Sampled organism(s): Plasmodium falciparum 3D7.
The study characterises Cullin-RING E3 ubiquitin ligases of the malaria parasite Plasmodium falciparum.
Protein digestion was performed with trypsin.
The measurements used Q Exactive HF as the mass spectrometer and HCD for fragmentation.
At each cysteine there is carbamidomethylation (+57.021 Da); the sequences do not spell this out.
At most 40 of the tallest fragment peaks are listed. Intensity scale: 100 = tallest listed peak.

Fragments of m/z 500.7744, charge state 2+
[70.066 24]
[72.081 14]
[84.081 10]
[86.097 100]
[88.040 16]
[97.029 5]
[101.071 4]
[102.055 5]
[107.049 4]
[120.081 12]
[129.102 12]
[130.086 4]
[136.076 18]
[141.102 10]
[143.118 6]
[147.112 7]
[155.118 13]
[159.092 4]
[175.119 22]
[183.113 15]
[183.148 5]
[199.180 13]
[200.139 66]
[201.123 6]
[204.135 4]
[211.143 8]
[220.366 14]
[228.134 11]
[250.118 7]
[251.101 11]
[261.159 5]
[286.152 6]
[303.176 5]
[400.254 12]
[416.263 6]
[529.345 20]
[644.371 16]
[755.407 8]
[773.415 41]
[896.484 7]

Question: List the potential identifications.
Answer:
1) NIEDLLQR (confidence 99%)

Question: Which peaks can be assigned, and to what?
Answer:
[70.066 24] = ?
[72.081 14] = ?
[84.081 10] = ?
[86.097 100] = immonium L/I
[88.040 16] = immonium D
[97.029 5] = ?
[101.071 4] = immonium Q
[102.055 5] = immonium E
[107.049 4] = ?
[120.081 12] = ?
[129.102 12] = ?
[130.086 4] = ?
[136.076 18] = ?
[141.102 10] = ?
[143.118 6] = ?
[147.112 7] = ?
[155.118 13] = ?
[159.092 4] = ?
[175.119 22] = y1
[183.113 15] = ?
[183.148 5] = ?
[199.180 13] = ?
[200.139 66] = a2
[201.123 6] = ?
[204.135 4] = ?
[211.143 8] = ?
[220.366 14] = ?
[228.134 11] = b2
[250.118 7] = ?
[251.101 11] = ?
[261.159 5] = ?
[286.152 6] = y2-NH3
[303.176 5] = y2
[400.254 12] = ?
[416.263 6] = y3
[529.345 20] = y4
[644.371 16] = y5
[755.407 8] = y6-H2O
[773.415 41] = y6
[896.484 7] = ?

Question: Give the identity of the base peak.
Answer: The ion immonium L/I accounts for m/z 86.097: the immonium ion of leucine or isoleucine.